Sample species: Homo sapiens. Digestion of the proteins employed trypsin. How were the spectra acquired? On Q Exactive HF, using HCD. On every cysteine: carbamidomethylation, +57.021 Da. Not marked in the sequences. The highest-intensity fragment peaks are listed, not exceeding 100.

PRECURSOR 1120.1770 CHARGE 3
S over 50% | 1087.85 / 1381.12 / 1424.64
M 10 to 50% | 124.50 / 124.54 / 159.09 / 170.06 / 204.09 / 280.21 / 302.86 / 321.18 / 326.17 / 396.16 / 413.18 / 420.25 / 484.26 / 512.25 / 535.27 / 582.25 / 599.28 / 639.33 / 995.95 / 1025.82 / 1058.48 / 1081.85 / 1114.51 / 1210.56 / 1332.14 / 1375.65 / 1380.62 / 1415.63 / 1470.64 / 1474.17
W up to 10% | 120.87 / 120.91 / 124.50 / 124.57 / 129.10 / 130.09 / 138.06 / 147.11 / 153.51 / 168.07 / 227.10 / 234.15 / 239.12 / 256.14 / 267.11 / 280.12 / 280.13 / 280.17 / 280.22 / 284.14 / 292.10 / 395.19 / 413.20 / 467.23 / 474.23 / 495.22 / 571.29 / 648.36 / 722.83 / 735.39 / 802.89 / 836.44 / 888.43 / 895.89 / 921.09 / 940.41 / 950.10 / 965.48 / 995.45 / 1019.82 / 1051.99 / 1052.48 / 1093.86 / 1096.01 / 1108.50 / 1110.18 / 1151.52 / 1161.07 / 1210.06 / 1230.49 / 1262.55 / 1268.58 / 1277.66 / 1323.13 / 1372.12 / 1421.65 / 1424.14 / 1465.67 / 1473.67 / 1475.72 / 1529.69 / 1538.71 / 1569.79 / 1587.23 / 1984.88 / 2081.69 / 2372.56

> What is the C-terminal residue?
K (lysine).

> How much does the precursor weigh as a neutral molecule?
By the relation M = (m/z − 1.00728) × 3, M is 3357.509 Da.

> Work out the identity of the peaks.
y1-H2O 129.10, y1-NH3 130.09, y1 147.11, immonium W 159.09, y2 234.15, a2 256.14, b2 284.14, y3 321.18, internal-PEV 326.17, b3 413.18, internal-PEVS 413.20, y4 420.25, a4 484.26, b4 512.25, y5 535.27, a5 571.29, b5 599.28, y12²⁺ 639.33, y6 648.36, y13²⁺ 722.83, y7 735.39, y15-H3PO4²⁺ 802.89, y8 836.44, b8 940.41, y9 965.48, y18²⁺ 995.45, y19²⁺ 1051.99, parent-NH3³⁺ 1114.51, y22-H3PO4²⁺ 1161.07, y22²⁺ 1210.06, y12 1277.66, y25-NH3²⁺ 1372.12, y25²⁺ 1380.62, y26-NH3²⁺ 1415.63, y26²⁺ 1424.14, y27²⁺ 1473.67, y27²⁺+i 1474.17, y14-H3PO4 1475.72, y28-NH3²⁺ 1529.69

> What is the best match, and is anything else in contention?
* WPEVSPEDTQSLSLSEES(ph)PSKETSLDVSSK (high, 98%)

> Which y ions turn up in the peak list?
y1, y2, y3, y4, y5, y6, y7, y8, y9, y12, y13, y18, y19, y22, y25, y26 and y27.